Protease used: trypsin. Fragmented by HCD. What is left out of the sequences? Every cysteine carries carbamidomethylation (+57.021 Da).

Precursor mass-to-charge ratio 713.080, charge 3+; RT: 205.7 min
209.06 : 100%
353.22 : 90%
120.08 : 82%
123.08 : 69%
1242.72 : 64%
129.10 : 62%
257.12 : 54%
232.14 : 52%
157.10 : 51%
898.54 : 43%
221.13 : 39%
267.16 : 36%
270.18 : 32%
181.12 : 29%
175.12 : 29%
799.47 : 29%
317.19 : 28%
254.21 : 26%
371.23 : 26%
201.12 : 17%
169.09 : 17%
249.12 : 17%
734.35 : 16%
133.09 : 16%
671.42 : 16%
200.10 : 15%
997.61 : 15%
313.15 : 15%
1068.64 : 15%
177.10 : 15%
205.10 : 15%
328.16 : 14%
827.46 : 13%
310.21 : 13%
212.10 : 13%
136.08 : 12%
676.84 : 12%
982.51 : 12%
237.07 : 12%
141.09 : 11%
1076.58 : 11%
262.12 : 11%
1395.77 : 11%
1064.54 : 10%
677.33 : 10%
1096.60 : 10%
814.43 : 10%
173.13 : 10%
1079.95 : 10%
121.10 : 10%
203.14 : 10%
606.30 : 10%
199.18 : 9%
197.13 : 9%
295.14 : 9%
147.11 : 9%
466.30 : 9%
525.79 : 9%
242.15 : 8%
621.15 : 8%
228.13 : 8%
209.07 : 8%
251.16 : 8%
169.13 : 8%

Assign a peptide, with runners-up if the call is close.
(carb)-ILTIPNTVSSAVVQQLLAAR
P(correct): 0.99

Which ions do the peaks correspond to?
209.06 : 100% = ?
353.22 : 90% = b3-H2O
120.08 : 82% = ?
123.08 : 69% = ?
1242.72 : 64% = y12
129.10 : 62% = a1
257.12 : 54% = ?
232.14 : 52% = ?
157.10 : 51% = b1
898.54 : 43% = y8
221.13 : 39% = ?
267.16 : 36% = ?
270.18 : 32% = b2
181.12 : 29% = ?
175.12 : 29% = y1
799.47 : 29% = y7
317.19 : 28% = y3
254.21 : 26% = ?
371.23 : 26% = b3
201.12 : 17% = ?
169.09 : 17% = ?
249.12 : 17% = ?
734.35 : 16% = ?
133.09 : 16% = ?
671.42 : 16% = y6
200.10 : 15% = ?
997.61 : 15% = y9
313.15 : 15% = PNT internal
1068.64 : 15% = y10
177.10 : 15% = ?
205.10 : 15% = ?
328.16 : 14% = ?
827.46 : 13% = y16++
310.21 : 13% = ?
212.10 : 13% = ?
136.08 : 12% = ?
676.84 : 12% = ?
982.51 : 12% = ?
237.07 : 12% = ?
141.09 : 11% = ?
1076.58 : 11% = ?
262.12 : 11% = ?
1395.77 : 11% = ?
1064.54 : 10% = ?
677.33 : 10% = ?
1096.60 : 10% = ?
814.43 : 10% = ?
173.13 : 10% = ?
1079.95 : 10% = ?
121.10 : 10% = ?
203.14 : 10% = ?
606.30 : 10% = ?
199.18 : 9% = ?
197.13 : 9% = ?
295.14 : 9% = PNT-H2O internal
147.11 : 9% = ?
466.30 : 9% = b4-H2O
525.79 : 9% = ?
242.15 : 8% = ?
621.15 : 8% = ?
228.13 : 8% = ?
209.07 : 8% = ?
251.16 : 8% = ?
169.13 : 8% = ?

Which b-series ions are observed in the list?
b1, b2 and b3.

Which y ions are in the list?
y1, y3, y6, y7, y8, y9, y10, y12 and y16.

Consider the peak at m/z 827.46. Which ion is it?
m/z 827.46 is due to y16++, that is, the last 16 residues (PNTVSSAVVQQLLAAR), charge 2+.

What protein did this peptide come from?
Mediator of RNA polymerase II transcription subunit 23 (MED23, Q9ULK4), residues 145 to 164.